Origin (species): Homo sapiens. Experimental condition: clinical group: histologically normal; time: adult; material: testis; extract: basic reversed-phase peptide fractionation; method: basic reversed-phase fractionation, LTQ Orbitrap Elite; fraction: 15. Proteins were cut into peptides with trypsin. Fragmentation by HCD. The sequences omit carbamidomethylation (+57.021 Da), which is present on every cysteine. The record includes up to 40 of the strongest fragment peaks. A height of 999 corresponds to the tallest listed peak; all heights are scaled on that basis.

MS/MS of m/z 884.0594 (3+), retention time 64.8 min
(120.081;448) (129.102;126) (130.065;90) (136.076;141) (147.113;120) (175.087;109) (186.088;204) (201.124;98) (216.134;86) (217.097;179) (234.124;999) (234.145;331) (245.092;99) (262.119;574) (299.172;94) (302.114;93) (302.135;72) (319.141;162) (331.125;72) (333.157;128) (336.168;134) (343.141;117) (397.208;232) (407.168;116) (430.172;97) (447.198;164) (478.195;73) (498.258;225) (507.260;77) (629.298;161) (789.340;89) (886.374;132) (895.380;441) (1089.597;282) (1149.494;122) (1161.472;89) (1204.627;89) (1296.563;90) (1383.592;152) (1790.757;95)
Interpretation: NFGQLSVDPN[+0.9840]GHSFCSSSVMTYSK
ID confidence: secure
Not ruled out: none
Chemical formula: C113H168N30O40S2
Matched intensity: 80%
Source protein: Myeloid leukemia factor 1 (MLF1, P58340)
Position in protein: 92-115
Species: Homo sapiens
Observed mass: 2649.156 Da
Residues the ladder does not order: N1-F2, L5-D8, P9-N10, G11-H12, C15-V19
Fragment ions: 120.081 is imm(F), 129.102 is y_1-H2O+, 136.076 is imm(Y), 147.113 is y_1+, 186.088 is internal GQ, 201.124 is internal LS, 216.134 is y_2-H2O+, 234.124 is a_2+, 234.145 is y_2+, 245.092 is b_2-NH3+, 262.119 is b_2+, 299.172 is internal GQL, 302.114 is b_3-NH3+, 302.135 is internal SVD, 319.141 is b_3+, 333.157 is internal FGQ, 397.208 is y_3+, 407.168 is internal PN[+0.9840]GH, 430.172 is b_4-NH3+, 447.198 is b_4+, 498.258 is y_4+, 629.298 is y_5+, 789.340 is y_14++, 886.374 is y_16-H2O++, 895.380 is y_16++, 1149.494 is y_10+, 1296.563 is y_11+, 1383.592 is y_12+